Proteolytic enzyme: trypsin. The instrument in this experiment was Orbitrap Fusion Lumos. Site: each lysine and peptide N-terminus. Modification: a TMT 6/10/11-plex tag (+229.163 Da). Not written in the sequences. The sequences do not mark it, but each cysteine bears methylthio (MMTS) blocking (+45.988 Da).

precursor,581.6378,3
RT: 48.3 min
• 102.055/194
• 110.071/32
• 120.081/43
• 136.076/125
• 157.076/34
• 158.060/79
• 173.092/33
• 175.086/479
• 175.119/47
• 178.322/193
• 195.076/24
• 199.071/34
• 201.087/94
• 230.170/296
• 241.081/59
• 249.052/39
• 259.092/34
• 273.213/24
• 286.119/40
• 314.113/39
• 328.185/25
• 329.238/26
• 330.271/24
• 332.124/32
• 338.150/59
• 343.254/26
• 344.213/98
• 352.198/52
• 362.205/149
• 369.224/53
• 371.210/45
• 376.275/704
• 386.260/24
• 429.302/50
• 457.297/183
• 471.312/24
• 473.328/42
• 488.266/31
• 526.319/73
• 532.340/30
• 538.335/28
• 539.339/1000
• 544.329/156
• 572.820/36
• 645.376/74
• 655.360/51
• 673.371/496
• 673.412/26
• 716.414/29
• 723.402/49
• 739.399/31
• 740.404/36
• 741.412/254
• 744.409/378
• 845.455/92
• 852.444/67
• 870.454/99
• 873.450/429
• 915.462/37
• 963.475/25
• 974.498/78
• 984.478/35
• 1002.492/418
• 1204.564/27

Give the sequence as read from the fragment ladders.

The precursor at m/z 581.6378 with charge 3+ has a neutral mass of 1741.892 Da.

The y-ion series, read from the C-terminus, with a start of 19.018 (water plus a proton):
y1 376.275: +357.257 = K(+229.16)
y2 539.339: +163.064 = Y
y(n) 741.412: +202.073 = a gap (could be A + M, or D + S, in either order)
y(n) 870.454: +129.042 = E
Delta mass, final y ion to intact peptide (MH+): 872.44 = a gap, left open

Stepping through the b ions from the N-terminus, beginning from a proton (1.007):
b1 344.213: +343.206 = N with the terminal +229.16
b2 457.297: +113.084 = L/I
b3 544.329: +87.032 = S
b4 673.371: +129.042 = E
b5 744.409: +71.038 = A
b6 873.450: +129.041 = E
b7 1002.492: +129.042 = E
b(n) 1204.564: +202.072 = a gap (could be A + M, or D + S, in either order)
What is left from the last b ion to MH+ less water: 520.32 = a gap (could be K(+229.16) + Y, in either order)

What the steps support is NLSEAEE(202.072 Da)YK; they leave the rest open. L stands for leucine or isoleucine, which have the same mass.

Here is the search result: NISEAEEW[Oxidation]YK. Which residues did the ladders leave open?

W[Oxidation] weighs 202.074, for the gap of 202.072.
Total: 1741.893 Da calculated, 1741.892 Da from the precursor.

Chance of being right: 0.90
Peak labels: 102.055 (immonium E), 136.076 (immonium Y), 173.092 (internal EA-CO), 201.087 (internal EA), 230.170 (cleaved tag), 241.081 (internal EE-H2O), 259.092 (internal EE), 314.113 (internal EW[Oxidation]-H2O), 332.124 (internal EW[Oxidation]), 344.213 (b1), 371.210 (y3++), 376.275 (y1), 429.302 (a2), 457.297 (b2), 526.319 (b3-H2O), 539.339 (y2), 544.329 (b3), 645.376 (a4), 655.360 (b4-H2O), 673.371 (b4), 716.414 (a5), 723.402 (y3-H2O), 741.412 (y3), 744.409 (b5), 845.455 (a6), 852.444 (y4-H2O), 870.454 (y4), 873.450 (b6), 974.498 (a7), 984.478 (b7-H2O), 1002.492 (b7), 1204.564 (b8)